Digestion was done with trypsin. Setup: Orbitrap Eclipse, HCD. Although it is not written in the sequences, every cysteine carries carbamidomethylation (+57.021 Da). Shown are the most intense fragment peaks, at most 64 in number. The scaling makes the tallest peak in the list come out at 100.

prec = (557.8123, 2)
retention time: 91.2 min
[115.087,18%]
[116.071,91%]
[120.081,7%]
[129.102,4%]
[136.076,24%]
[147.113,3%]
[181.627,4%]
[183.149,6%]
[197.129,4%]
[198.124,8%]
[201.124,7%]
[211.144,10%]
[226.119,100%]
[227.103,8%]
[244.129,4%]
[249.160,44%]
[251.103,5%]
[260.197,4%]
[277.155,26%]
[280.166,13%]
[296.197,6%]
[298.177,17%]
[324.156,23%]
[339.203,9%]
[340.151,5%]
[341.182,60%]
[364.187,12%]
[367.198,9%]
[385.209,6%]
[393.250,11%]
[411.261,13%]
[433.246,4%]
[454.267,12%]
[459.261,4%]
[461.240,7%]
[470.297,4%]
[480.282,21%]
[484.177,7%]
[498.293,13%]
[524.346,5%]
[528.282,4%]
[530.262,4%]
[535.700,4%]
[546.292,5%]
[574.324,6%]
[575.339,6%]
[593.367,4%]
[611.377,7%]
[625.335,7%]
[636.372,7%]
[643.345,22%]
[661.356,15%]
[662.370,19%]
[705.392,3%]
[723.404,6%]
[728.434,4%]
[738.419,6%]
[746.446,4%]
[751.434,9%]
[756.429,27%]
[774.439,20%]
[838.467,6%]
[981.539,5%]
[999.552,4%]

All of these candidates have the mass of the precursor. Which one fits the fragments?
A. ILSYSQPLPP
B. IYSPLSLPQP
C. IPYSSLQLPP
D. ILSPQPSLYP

B (IYSPLSLPQP).

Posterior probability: 99%
Explained peaks: 116.071 y1+, 244.129 y2+, 341.182 y3+, 454.267 y4+, 751.434 y7+, 838.467 y8+, 277.155 b2+, 364.187 b3+, 461.240 b4+, 574.324 b5+, 661.356 b6+, 774.439 b7+, 999.552 b9+, 226.119 y2-H2O+, 227.103 y2-NH3+, 324.156 y3-NH3+, 636.372 y6-H2O+, 643.345 b6-H2O+, 756.429 b7-H2O+, 981.539 b9-H2O+, 249.160 a2+, 433.246 a4+, 746.446 a7+, 183.149 internal-PL-CO, 201.124 internal-LS, 211.144 internal-PL, 251.103 internal-YS, 280.166 internal-SPL-H2O, 298.177 internal-SPL, 339.203 internal-LPQ, 385.209 internal-SPLS, 411.261 internal-PLSL, 136.076 imm Y